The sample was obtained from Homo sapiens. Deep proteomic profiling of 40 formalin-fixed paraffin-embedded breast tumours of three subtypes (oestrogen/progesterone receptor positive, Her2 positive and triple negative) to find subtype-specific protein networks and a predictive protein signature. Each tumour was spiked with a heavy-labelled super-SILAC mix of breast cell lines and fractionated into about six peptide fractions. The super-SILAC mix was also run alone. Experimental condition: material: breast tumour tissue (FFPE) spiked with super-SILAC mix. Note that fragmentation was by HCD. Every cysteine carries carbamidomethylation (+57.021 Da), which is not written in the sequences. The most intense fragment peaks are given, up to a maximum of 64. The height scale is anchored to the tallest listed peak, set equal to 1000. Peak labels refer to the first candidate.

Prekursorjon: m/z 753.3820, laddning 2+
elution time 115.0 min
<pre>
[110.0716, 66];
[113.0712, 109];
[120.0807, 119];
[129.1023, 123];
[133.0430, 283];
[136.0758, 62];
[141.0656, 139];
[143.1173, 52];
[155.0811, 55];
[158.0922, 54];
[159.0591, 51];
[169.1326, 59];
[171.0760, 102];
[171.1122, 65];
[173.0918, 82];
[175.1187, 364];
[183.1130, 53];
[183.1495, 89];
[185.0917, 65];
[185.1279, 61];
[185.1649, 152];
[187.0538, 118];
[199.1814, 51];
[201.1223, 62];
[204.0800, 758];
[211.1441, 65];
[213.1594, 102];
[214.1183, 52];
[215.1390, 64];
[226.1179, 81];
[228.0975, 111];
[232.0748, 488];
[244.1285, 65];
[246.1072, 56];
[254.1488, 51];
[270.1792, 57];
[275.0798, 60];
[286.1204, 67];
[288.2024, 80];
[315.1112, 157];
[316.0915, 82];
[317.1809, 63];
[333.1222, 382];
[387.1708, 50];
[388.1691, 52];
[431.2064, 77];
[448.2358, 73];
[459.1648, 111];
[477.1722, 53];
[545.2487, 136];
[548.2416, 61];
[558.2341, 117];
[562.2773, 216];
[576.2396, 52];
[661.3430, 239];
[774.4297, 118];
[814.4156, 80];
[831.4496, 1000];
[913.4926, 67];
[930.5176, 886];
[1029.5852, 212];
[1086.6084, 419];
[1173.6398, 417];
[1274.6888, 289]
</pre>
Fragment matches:
  175.1187 y1 +R
  288.2024 y2 +L
  448.2358 y3 +C
  562.2773 y4 +N
  661.3430 y5 +V
  774.4297 y6 +L
  831.4496 y7 +G
  930.5176 y8 +V
  1029.5852 y9 +V
  1086.6084 y10 +G
  1173.6398 y11 +S
  1274.6888 y12 +T
  232.0748 b2 +CA
  333.1222 b3 +T
  477.1722 b5 +SG
  576.2396 b6 +V
  158.0922 y1-NH3
  431.2064 y3-NH3
  545.2487 y4-NH3
  814.4156 y7-NH3
  913.4926 y8-NH3
  315.1112 b3-H2O
  459.1648 b5-H2O
  558.2341 b6-H2O
  133.0430 a1
  204.0800 a2
  143.1173 int GL-CO
  155.0811 int AT-H2O
  171.1122 int GL
  173.0918 int AT
  185.1649 int LV-CO
  213.1594 int LV
  214.1183 int VN
  226.1179 int SGV-H2O
  228.0975 int TSG-H2O
  244.1285 int SGV
  246.1072 int TSG
  270.1792 int VGL
  275.0798 int NC
Candidate sequences:
1. CATSGVVGLVNCLR [confident]
Mods: only the fixed ones
Elemental formula: C61H108N20O20S2
Intensity explained: 81%
Order not fixed by the main ion series: C1-A2